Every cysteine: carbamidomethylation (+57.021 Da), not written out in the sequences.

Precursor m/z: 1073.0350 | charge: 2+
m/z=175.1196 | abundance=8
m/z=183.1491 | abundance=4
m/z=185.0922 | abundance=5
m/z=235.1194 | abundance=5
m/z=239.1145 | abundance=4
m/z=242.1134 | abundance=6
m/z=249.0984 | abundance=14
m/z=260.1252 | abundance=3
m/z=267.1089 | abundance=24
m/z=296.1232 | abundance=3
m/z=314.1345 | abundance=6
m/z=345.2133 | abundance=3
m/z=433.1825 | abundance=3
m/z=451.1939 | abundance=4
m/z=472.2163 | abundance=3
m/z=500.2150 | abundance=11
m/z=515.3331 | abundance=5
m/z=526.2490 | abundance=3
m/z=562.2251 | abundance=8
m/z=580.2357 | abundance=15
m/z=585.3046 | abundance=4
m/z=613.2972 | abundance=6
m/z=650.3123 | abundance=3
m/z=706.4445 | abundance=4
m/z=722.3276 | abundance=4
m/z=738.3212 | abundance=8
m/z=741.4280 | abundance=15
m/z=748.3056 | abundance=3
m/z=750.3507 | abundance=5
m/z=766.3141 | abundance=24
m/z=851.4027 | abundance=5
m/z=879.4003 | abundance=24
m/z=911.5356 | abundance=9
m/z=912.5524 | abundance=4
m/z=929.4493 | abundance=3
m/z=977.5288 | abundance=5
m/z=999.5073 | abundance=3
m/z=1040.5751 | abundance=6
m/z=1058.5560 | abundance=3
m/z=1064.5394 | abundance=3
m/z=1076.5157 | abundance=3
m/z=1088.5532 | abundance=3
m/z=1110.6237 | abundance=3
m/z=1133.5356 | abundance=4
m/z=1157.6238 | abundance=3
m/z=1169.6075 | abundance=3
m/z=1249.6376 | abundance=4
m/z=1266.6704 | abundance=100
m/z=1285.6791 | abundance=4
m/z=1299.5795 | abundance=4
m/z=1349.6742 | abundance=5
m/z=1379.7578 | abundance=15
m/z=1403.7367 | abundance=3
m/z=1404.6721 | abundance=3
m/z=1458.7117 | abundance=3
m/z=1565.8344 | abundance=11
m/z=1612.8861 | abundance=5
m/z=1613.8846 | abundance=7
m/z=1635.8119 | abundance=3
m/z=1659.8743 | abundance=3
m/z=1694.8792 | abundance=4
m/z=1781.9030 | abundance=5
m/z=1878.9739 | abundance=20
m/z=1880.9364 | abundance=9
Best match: [Acetyl]-SHPSEWIPEEGIPELVQR, probability 99%
Modifications: acetylation on the N-terminus | Theoretical neutral mass: 2144.0538 Da | Explained intensity: 77% | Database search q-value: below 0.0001 | Organism: Dreissena polymorpha | Measured neutral mass: 2144.055 Da | Order not shown by the fragments: S1-H2, G11-I12, P13-E14, L15-Q17
Peak assignments:
* 175.1196 = y1
* 185.0922 = PS internal
* 235.1194 = HP internal
* 239.1145 = a2
* 249.0984 = b2-18
* 267.1089 = b2
* 296.1232 = PSE-18 internal
* 314.1345 = PSE internal
* 433.1825 = b4-18
* 451.1939 = b4
* 500.2150 = PSEW internal
* 515.3331 = y4
* 526.2490 = PEEGI internal
* 562.2251 = b5-18
* 580.2357 = b5
* 585.3046 = y10^2
* 613.2972 = PSEWI internal
* 738.3212 = a6
* 741.4280 = y6
* 748.3056 = b6-18
* 766.3141 = b6
* 851.4027 = a7
* 879.4003 = b7
* 911.5356 = y8
* 999.5073 = y17-18^2
* 1040.5751 = y9
* 1169.6075 = y10
* 1249.6376 = y11-17
* 1266.6704 = y11
* 1379.7578 = y12
* 1565.8344 = y13
* 1694.8792 = y14
* 1781.9030 = y15
* 1878.9739 = y16

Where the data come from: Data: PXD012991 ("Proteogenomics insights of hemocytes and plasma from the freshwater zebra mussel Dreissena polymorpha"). Organism: Dreissena polymorpha. Digestion enzyme: trypsin. The instrument was Q Exactive.